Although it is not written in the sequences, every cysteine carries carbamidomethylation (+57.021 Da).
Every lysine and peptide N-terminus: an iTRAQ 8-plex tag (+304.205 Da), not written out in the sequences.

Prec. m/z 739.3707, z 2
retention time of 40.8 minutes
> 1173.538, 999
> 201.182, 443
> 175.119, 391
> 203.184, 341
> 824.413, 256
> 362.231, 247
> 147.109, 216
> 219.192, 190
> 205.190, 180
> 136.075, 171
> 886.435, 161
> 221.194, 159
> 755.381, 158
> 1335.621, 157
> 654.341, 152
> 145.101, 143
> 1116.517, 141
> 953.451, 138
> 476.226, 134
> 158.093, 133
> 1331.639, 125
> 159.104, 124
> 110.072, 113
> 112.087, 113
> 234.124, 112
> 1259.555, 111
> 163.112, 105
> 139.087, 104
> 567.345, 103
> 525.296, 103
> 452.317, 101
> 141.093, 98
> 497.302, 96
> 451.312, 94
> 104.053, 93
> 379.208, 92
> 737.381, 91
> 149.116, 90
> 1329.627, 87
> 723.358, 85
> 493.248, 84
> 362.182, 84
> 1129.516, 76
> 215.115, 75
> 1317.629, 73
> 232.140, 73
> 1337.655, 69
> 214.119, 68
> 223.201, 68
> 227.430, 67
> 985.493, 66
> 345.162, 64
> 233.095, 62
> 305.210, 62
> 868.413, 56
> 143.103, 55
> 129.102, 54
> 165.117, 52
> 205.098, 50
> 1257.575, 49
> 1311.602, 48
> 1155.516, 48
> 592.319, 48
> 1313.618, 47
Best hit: GYETMVNFGR [99%]
Modifications: only the fixed ones | Formula: C58[13C]7H100N17[15N]O19S | Bonds covered: 9 of 9 | From protein: Receptor expression-enhancing protein (REEP3, A0A452ER69) | Stretches of unproven order: none
Annotation:
> 1173.538, 999 "unassigned"
> 201.182, 443 "unassigned"
> 175.119, 391 "y(1)"
> 203.184, 341 "unassigned"
> 824.413, 256 "y(7)"
> 362.231, 247 "b(1)"
> 147.109, 216 "unassigned"
> 219.192, 190 "unassigned"
> 205.190, 180 "unassigned"
> 136.075, 171 "immonium Y"
> 886.435, 161 "b(5)"
> 221.194, 159 "unassigned"
> 755.381, 158 "b(4)"
> 1335.621, 157 "unassigned"
> 654.341, 152 "b(3)"
> 145.101, 143 "unassigned"
> 1116.517, 141 "y(9)"
> 953.451, 138 "y(8)"
> 476.226, 134 "y(4)-NH3"
> 158.093, 133 "y(1)-NH3"
> 1331.639, 125 "unassigned"
> 159.104, 124 "unassigned"
> 110.072, 113 "unassigned"
> 112.087, 113 "immonium R-NH3"
> 234.124, 112 "unassigned"
> 1259.555, 111 "unassigned"
> 163.112, 105 "unassigned"
> 139.087, 104 "unassigned"
> 567.345, 103 "unassigned"
> 525.296, 103 "b(2)"
> 452.317, 101 "unassigned"
> 141.093, 98 "unassigned"
> 497.302, 96 "a(2)"
> 451.312, 94 "unassigned"
> 104.053, 93 "immonium M"
> 379.208, 92 "y(3)"
> 737.381, 91 "b(4)-H2O"
> 149.116, 90 "unassigned"
> 1329.627, 87 "unassigned"
> 723.358, 85 "y(6)"
> 493.248, 84 "y(4)"
> 362.182, 84 "y(6)++"
> 1129.516, 76 "unassigned"
> 215.115, 75 "y(2)-NH3"
> 1317.629, 73 "unassigned"
> 232.140, 73 "y(2)"
> 1337.655, 69 "unassigned"
> 214.119, 68 "unassigned"
> 223.201, 68 "unassigned"
> 227.430, 67 "unassigned"
> 985.493, 66 "b(6)"
> 345.162, 64 "int MVN"
> 233.095, 62 "unassigned"
> 305.210, 62 "tag ion"
> 868.413, 56 "b(5)-H2O"
> 143.103, 55 "unassigned"
> 129.102, 54 "unassigned"
> 165.117, 52 "unassigned"
> 205.098, 50 "unassigned"
> 1257.575, 49 "unassigned"
> 1311.602, 48 "unassigned"
> 1155.516, 48 "unassigned"
> 592.319, 48 "y(5)"
> 1313.618, 47 "unassigned"

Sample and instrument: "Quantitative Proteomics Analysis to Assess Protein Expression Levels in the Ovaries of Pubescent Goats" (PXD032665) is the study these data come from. The origin of the sample is Capra hircus. Sample conditions: strain: Anhui white goat; material: ovary; itraq mix: prepubertal and pubertal ovaries. Proteins were subjected to digestion with trypsin. Instrument for these spectra: Q Exactive HF.